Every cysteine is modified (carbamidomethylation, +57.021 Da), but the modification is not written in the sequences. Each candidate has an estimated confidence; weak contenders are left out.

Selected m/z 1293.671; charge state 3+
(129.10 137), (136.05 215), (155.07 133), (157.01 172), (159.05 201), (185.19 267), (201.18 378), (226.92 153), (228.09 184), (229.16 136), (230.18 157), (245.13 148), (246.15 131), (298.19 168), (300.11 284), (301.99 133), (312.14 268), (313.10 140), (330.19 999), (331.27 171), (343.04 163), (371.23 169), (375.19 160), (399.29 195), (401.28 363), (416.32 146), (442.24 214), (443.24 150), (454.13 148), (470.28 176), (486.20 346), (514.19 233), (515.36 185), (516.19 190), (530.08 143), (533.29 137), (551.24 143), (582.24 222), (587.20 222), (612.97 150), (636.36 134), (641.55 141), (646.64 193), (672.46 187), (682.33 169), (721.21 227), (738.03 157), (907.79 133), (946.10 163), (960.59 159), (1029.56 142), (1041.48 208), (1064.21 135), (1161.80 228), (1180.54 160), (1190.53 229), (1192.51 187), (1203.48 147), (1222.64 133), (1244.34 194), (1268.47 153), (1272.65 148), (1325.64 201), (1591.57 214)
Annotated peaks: 129.10 y1-H2O; 312.14 b3-H2O; 330.19 b3; 486.20 a5; 514.19 b5; 516.19 y5-NH3; 533.29 y5; 672.46 y13^2 or a7; 682.33 b7-H2O; 1222.64 y35^3; 1268.47 b24^2; 1325.64 y13-H2O
Top hit: LTDLAADPDAPAMVLVTHHVEEIPVGFSHGLILSEGK (confidence 60%); none of these (confidence 40%)
Observed mass: 3877.991 Da

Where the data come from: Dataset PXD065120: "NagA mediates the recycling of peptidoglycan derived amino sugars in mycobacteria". The sample material stems from Mycolicibacterium smegmatis. Experimental condition: material: whole cells; medium: Middlebrook 7H9; time: mid-exponential phase (OD600 0.8); genotype: nagA deletion mutant. The digestion used trypsin. Instrument: Orbitrap Fusion. Low-resolution MS/MS; allow 0.5 m/z on fragment masses.